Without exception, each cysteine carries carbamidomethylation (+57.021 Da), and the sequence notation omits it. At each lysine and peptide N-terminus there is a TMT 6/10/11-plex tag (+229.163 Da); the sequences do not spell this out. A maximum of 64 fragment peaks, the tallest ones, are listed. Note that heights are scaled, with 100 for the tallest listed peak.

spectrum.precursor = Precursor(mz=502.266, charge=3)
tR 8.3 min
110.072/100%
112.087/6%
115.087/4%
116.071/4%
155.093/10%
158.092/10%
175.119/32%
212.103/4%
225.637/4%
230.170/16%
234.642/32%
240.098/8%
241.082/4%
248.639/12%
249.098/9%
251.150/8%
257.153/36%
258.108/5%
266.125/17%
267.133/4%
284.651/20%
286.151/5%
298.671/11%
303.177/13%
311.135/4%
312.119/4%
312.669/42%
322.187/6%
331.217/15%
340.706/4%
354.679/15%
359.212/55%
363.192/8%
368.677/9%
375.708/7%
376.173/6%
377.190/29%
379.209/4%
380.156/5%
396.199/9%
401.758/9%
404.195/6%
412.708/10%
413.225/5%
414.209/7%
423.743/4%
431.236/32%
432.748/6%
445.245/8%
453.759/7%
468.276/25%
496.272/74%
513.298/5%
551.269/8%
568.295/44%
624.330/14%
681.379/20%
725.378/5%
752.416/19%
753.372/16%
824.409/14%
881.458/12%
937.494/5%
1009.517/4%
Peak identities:
* 175.119 = y1
* 303.177 = y2
* 431.236 = y3
* 568.295 = y4
* 284.651 = y4^2
* 681.379 = y5
* 752.416 = y6
* 881.458 = y7
* 1009.517 = y8
* 359.212 = b1
* 496.272 = b2
* 248.639 = b2^2
* 624.330 = b3
* 312.669 = b3^2
* 753.372 = b4
* 377.190 = b4^2
* 824.409 = b5
* 412.708 = b5^2
* 937.494 = b6
* 158.092 = y1-17
* 286.151 = y2-17
* 413.225 = y3-18
* 414.209 = y3-17
* 551.269 = y4-17
* 368.677 = b4-17^2
* 404.195 = b5-17^2
* 331.217 = a1
* 468.276 = a2
* 725.378 = a4
* 240.098 = int(QE-18)
* 251.150 = int(LH)
* 258.108 = int(QE)
* 266.125 = int(HQ)
* 322.187 = int(ALH)
* 379.209 = int(LHQ)
* 110.072 = imm(H)
* 112.087 = imm(R-17)
* 230.170 = tag ion
Peptide candidates:
  EHQEALHQQR, 99%
PTMs: only the fixed ones
Chemical formula: C60[13C]4H102N21[15N]O20
Bonds covered: 9 of 9
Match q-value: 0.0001
From protein: Golgi integral membrane protein 4 (GOLIM4, O00461)
Position in protein: 429-438
Residues the ladder does not order: none

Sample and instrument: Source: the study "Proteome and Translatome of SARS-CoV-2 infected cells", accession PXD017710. Sampled organism(s): Homo sapiens. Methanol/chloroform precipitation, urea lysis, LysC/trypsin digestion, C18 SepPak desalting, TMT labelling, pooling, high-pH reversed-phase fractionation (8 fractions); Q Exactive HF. The digesting enzyme was trypsin. Acquisition: HCD on Q Exactive HF.